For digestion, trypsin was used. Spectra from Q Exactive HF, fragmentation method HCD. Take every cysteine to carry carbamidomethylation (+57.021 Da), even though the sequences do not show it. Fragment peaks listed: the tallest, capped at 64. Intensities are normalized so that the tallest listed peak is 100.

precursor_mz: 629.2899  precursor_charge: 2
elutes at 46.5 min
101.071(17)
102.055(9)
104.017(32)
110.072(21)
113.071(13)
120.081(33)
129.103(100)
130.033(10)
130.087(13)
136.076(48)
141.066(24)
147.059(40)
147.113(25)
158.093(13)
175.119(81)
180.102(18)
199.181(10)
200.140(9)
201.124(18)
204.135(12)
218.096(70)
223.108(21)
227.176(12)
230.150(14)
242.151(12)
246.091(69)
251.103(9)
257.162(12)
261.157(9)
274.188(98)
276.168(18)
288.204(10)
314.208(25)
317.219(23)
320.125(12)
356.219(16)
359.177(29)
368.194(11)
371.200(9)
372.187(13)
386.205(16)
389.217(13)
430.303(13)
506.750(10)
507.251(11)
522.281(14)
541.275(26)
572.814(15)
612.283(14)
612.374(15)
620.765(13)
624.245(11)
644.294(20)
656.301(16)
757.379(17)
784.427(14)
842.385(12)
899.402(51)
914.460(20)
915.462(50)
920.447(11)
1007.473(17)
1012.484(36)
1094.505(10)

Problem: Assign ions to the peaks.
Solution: 175.119 -> y1+ +R, 644.294 -> y5+, 757.379 -> y6+ +L, 920.447 -> y7+ +Y, 1007.473 -> y8+ +S, 1094.505 -> y9+ +S, 251.103 -> b2+ +YS, 158.093 -> y1-NH3+, 320.125 -> b3-H2O+, 223.108 -> a2+, 110.072 -> immonium H, 136.076 -> immonium Y

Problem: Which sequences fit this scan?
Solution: {"YSSYLNSHMR": "high, 99%"}

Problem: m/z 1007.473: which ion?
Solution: The identity of the m/z 1007.473 peak is y8+: the last 8 residues (SYLNSHMR), charge 1+.